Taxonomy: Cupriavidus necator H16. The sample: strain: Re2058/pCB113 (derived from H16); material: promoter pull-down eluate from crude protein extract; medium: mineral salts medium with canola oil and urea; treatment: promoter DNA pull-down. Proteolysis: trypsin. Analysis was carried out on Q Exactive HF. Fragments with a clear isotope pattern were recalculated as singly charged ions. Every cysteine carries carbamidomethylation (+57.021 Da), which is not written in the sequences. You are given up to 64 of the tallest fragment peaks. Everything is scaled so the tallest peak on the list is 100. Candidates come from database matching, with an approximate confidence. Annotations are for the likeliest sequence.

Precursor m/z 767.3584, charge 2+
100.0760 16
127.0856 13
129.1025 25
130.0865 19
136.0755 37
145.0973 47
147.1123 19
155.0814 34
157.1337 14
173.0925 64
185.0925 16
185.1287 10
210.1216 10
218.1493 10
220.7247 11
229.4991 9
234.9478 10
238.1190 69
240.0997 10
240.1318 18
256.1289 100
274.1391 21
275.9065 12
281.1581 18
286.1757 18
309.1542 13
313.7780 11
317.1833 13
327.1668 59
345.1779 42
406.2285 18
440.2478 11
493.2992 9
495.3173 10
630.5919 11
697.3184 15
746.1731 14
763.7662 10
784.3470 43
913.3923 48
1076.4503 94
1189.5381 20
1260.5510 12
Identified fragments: y1 +K = 147.1123, y2 +A = 218.1493, y4 +ST = 406.2285, y6 +M(diox)Q = 697.3184, y7 +S = 784.3470, y8 +E = 913.3923, y9 +Y = 1076.4503, y10 +L = 1189.5381, b2 +AT = 173.0925, b3 +T = 274.1391, b4 +A = 345.1779, y1-H2O = 129.1025, y1-NH3 = 130.0865, b2-H2O = 155.0814, b3-H2O = 256.1289, b4-H2O = 327.1668, b5-H2O = 440.2478, a2 = 145.0973, a4 = 317.1833, internal-AL-CO = 157.1337, internal-AL = 185.1287, internal-TAL = 286.1757, Imm-Y = 136.0755
Match: ATTALYESM(diox)QSTAK
Estimated confidence: strong, 90%
Alternatives: none found
Mass error: -0.4 ppm; Bond coverage: 10 of 13; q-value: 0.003; From protein: Phasin (phaP2, Q7WXD2); Position in protein: 141-154; Organism: Cupriavidus necator; Precursor neutral mass: 1532.702 Da; Residues whose order the peaks leave open: A1-T2, M9-Q10, S11-T12